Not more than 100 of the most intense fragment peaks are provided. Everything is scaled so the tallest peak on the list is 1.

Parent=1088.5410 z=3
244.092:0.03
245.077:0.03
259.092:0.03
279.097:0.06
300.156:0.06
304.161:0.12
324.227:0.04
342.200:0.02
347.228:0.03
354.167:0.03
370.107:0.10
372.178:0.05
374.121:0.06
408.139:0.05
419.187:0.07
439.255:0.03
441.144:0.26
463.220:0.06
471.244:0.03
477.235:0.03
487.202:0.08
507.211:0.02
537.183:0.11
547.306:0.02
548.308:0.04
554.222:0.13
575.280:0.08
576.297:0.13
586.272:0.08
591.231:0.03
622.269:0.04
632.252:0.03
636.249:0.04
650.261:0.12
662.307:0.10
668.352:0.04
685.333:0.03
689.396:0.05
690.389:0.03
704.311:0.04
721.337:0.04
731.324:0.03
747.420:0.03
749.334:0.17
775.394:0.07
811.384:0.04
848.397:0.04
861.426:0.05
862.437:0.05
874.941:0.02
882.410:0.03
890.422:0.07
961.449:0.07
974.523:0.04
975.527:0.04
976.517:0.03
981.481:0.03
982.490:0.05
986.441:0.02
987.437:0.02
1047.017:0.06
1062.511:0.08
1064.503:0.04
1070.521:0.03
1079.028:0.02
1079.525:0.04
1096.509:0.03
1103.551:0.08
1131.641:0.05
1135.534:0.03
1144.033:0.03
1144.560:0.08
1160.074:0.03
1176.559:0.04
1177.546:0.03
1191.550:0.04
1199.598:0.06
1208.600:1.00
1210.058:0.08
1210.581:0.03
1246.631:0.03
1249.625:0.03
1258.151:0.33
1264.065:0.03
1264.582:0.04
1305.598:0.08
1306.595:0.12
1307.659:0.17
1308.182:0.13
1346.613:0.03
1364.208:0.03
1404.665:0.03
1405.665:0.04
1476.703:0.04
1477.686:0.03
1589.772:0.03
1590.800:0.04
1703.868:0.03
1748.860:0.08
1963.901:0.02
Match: YDEELVVPIIENTPFEEDLRDSLAESIK
ID confidence: 99%
PTMs: none
Molecular formula: C145H227N33O52
Protein's organism: Psylliodes chrysocephalus
Observed mass: 3262.601 Da
Residues the ladder does not order: Y1-D2, N12-T13, P14-D18, L19-R20, S22-L23, A24-E25, S26-K28
Identified fragments: internal EN (244.09), internal DE (245.08), internal EE (259.09), b2 (279.10), internal PII (324.23), internal ELV (342.20), y3 (347.23), internal EEL-H2O (354.17), internal EEL (372.18), internal DEE (374.12), b3 (408.14), internal EELV (471.24), internal DEEL (487.20), b4 (537.18), y5 (547.31), a5 (622.27), b5-H2O (632.25), b5 (650.26), a6 (721.34), b6-H2O (731.32), y7 (747.42), b6 (749.33), b7 (848.40), y8 (862.44), y15++ (874.94), y17++ (982.49), y18++ (1047.02), y19++ (1103.55), y10 (1131.64), y20++ (1160.07), y21-H2O++ (1199.60), y21++ (1208.60), y22-NH3++ (1249.63), y22++ (1258.15), y23++ (1307.66), y24++ (1364.21), y15 (1748.86)

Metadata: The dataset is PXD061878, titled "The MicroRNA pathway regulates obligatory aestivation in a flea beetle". The sample derives from Psylliodes chrysocephalus. The sample: material: whole body, adult females (pool of 4). Proteolysis was carried out with trypsin. Spectra were recorded on Q Exactive using HCD fragmentation.